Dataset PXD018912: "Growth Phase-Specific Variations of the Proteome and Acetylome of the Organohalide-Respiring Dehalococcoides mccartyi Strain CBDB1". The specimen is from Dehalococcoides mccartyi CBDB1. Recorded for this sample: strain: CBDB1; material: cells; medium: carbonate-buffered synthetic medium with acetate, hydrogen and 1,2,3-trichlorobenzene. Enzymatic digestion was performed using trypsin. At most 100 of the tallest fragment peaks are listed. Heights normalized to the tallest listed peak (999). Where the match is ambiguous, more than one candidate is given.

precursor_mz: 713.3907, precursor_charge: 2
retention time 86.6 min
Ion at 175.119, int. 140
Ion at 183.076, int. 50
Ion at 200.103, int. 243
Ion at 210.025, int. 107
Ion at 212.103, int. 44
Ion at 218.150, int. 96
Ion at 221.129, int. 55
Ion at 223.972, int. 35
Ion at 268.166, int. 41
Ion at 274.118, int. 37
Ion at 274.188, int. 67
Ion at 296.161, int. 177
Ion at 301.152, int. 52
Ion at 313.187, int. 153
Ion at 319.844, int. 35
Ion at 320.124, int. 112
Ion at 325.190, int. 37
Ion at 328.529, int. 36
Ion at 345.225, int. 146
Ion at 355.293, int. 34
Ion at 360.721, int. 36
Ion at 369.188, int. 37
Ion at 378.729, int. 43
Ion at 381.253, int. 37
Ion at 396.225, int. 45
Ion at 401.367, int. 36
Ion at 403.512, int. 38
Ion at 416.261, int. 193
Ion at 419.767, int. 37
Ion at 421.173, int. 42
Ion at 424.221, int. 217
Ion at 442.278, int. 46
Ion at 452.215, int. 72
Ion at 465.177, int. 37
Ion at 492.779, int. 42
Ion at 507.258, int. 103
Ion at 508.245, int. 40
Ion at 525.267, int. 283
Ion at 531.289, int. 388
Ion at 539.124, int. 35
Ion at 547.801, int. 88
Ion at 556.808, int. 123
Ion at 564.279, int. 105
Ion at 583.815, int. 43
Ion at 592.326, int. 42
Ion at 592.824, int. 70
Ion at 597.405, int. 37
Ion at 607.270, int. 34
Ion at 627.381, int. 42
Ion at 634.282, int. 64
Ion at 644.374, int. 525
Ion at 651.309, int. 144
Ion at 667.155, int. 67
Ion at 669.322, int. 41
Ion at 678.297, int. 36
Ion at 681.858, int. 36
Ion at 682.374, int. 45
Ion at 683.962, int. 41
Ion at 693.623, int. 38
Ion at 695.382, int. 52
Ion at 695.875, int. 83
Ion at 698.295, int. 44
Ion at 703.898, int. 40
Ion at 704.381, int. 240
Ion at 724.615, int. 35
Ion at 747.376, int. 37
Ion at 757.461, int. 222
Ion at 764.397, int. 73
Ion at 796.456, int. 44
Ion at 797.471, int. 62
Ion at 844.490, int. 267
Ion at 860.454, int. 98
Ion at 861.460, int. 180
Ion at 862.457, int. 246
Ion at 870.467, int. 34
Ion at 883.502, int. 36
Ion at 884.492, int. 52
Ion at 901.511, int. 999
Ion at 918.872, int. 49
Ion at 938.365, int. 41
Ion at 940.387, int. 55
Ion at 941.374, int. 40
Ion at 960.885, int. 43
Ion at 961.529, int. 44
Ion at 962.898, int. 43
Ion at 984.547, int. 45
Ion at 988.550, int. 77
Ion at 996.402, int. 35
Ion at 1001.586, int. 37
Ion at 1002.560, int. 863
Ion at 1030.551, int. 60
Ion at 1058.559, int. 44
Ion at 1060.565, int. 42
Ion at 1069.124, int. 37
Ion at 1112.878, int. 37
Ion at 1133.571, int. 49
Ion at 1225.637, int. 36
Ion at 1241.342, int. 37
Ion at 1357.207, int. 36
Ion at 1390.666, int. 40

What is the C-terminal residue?
R, arginine.

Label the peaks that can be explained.
m/z 175.119: y(1)
m/z 200.103: int(AQ)
m/z 268.166: a(3)
m/z 274.188: y(2)
m/z 296.161: b(3)
m/z 301.152: int(AQT)
m/z 313.187: int(IAQ)
m/z 345.225: y(3)
m/z 396.225: a(4)
m/z 416.261: y(4)
m/z 424.221: b(4)
m/z 492.779: y(10)-H2O^2
m/z 507.258: b(5)-H2O
m/z 508.245: b(5)-NH3
m/z 525.267: b(5)
m/z 531.289: y(5)
m/z 556.808: y(11)-H2O^2
m/z 564.279: b(6)-H2O
m/z 592.326: y(12)-H2O^2
m/z 592.824: y(12)-NH3^2
m/z 644.374: y(6)
m/z 651.309: b(7)-H2O
m/z 669.322: b(7)
m/z 704.381: prec-H2O^2
m/z 757.461: y(7)
m/z 764.397: b(8)-H2O
m/z 844.490: y(8)
m/z 883.502: y(9)-H2O
m/z 884.492: y(9)-NH3
m/z 901.511: y(9)
m/z 984.547: y(10)-H2O
m/z 1002.560: y(10)

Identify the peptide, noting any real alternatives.
(pyro)-QIAQTGSILDAAVR (99%)

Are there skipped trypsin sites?
Missed sites: 0.

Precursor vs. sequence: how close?
Since the calculated m/z is 713.3884, the error works out to +3.2 ppm.

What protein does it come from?
Hypothetical periplasmic protein (cbdbA1106, A0A916NZK7), residues 141 to 154.